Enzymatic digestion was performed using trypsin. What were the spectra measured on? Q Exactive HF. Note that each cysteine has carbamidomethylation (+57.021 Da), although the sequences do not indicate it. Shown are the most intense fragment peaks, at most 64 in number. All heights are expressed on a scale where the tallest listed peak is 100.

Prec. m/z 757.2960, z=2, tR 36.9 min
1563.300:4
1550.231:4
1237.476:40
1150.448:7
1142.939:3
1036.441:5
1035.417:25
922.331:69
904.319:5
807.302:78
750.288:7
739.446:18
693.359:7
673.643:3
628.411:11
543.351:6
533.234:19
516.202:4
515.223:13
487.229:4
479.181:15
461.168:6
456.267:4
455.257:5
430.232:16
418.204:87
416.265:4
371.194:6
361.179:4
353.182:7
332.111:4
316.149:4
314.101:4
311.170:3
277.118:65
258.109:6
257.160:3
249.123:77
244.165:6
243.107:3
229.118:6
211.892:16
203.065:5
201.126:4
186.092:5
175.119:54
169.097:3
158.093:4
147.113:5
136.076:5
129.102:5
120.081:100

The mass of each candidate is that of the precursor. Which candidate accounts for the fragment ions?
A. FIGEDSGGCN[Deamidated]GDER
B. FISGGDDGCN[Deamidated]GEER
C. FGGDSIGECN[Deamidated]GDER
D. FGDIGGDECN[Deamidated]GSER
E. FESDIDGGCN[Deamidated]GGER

Result: E, FESDIDGGCN[Deamidated]GGER. Count of matched b and y ions: 1 for A, 1 for B, 1 for C, 1 for D and 12 for E.

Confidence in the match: high
Peaks accounted for: 120.081 immonium F, 158.093 y1-NH3, 175.119 y1, 203.065 int SD, 229.118 int DI, 249.123 a2, 277.118 b2, 314.101 int ESD-H2O, 316.149 int SDI, 332.111 int ESD, 361.179 y3, 418.204 y4, 461.168 b4-H2O, 479.181 b4, 515.223 y5-H2O, 516.202 y5-NH3, 533.234 y5, 750.288 y7, 807.302 y8, 904.319 y9-H2O, 922.331 y9, 1035.417 y10, 1150.448 y11, 1237.476 y12